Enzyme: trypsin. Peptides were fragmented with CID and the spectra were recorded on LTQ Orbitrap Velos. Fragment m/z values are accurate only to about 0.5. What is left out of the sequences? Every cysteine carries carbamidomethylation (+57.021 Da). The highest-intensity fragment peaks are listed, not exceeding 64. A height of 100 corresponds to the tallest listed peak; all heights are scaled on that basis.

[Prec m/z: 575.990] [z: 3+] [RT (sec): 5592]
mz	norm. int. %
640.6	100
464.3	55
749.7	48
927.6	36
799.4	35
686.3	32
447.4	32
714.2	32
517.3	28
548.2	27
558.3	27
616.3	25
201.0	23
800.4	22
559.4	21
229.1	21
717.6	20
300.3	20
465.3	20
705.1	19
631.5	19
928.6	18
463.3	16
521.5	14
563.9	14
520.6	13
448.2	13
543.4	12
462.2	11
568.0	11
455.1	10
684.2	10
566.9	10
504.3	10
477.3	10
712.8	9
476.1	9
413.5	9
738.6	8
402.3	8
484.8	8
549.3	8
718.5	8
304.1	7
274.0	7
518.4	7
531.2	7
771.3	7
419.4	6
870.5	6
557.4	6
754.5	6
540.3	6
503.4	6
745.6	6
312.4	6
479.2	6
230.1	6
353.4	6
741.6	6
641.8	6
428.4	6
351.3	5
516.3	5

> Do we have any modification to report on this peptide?
No, there is none to report.

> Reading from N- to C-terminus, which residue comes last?
R (arginine).

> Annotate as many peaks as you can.
y2 +ER 304.1 | y4 +NV 517.3 | y5 +V 616.3 | y6 +T 717.6 | y8 +PL 927.6 | y8++ 464.3 | y12++ 640.6 | y13++ +F 714.2 | y14++ +A 749.7 | b2 +DL 229.1 | b3 +A 300.3 | b4 +F 447.4 | b7 +PAA 686.3 | b8 +L 799.4 | y13-H2O++ 705.1 | a5 516.3 | b4 isotope 448.2 | y4 isotope 518.4 | y6 isotope 718.5 | b8 isotope 800.4 | y8 isotope 928.6

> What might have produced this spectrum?
DLAFPAALPLTVNVER
Estimated probability: 0.99
Next best: none close

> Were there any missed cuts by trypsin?
None.

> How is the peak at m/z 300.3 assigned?
The m/z 300.3 peak is b3, meaning the first 3 residues (DLA), charge 1+.